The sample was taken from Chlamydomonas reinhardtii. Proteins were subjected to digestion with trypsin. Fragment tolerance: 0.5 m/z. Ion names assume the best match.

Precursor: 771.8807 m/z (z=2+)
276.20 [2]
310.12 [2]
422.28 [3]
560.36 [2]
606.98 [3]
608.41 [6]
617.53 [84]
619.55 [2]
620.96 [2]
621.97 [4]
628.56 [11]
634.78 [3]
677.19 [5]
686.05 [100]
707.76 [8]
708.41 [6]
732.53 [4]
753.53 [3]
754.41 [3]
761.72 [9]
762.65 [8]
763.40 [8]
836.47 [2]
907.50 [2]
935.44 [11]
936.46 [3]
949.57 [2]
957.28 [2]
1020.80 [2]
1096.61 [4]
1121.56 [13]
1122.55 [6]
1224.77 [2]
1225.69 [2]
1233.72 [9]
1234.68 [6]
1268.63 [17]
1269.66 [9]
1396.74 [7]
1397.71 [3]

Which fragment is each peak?
422.28 is y3, 608.41 is y4, 628.56 is y9 2+, 686.05 is y10 2+, 836.47 is b7, 935.44 is b8, 1121.56 is b9, 1268.63 is b10, 1396.74 is b11, 907.50 is a8, 936.46 is b8 isotope, 1122.55 is b9 isotope, 1269.66 is b10 isotope, 1397.71 is b11 isotope

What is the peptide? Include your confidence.
GDDRFNMVWFKK
Assignment confidence: 99%

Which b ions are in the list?
b7, b8, b9, b10 and b11.

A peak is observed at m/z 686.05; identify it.
m/z 686.05 = y10 2+; the last 10 residues (DRFNMVWFKK), charge 2+.

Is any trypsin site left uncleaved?
Count: 2. Location: after R4 and K11.

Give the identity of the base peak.
The annotation at m/z 686.05 is y10 2+, which stands for the last 10 residues (DRFNMVWFKK), charge 2+.